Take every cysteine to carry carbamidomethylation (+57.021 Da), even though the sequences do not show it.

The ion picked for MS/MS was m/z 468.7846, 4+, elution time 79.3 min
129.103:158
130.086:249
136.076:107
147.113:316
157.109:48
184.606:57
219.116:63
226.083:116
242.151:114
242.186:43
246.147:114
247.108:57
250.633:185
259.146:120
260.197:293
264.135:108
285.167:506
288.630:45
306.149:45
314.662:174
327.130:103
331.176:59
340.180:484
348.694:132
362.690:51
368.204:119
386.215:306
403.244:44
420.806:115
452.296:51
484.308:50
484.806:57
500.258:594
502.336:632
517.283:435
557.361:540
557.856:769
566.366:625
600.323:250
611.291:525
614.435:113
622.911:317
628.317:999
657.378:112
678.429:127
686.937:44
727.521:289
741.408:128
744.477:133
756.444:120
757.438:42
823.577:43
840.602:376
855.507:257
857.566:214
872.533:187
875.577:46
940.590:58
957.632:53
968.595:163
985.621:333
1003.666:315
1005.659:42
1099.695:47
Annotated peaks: 147.113 = y1+, 260.197 = y2+, 614.435 = y5+, 727.521 = y6+, 840.602 = y7+, 420.806 = y7++, 1003.666 = y8+, 502.336 = y8++, 566.366 = y9++, 622.911 = y10++, 686.937 = y11++, 285.167 = b2+, 386.215 = b3+, 500.258 = b4+, 250.633 = b4++, 628.317 = b5+, 314.662 = b5++, 741.408 = b6+, 757.438 = b12++, 129.103 = y1-H2O+, 130.086 = y1-NH3+, 242.186 = y2-H2O+, 823.577 = y7-NH3+, 557.856 = y9-NH3++, 678.429 = y11-NH3++, 368.204 = b3-H2O+, 184.606 = b3-H2O++, 611.291 = b5-NH3+, 306.149 = b5-NH3++, 362.690 = b6-NH3++, 600.323 = a5+, 242.151 = int. QL, 136.076 = imm. Y
Leading candidate: RQTNQLQYLLRVVLK (0.99)
Protein's organism: Homo sapiens | Measured neutral mass: 1871.109 Da

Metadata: organism=Homo sapiens. Experimental condition: strain: U2OS; extract: His10-SUMO-2 conjugate purification (denaturing). The proteins had been digested by trypsin. Fragmented using HCD.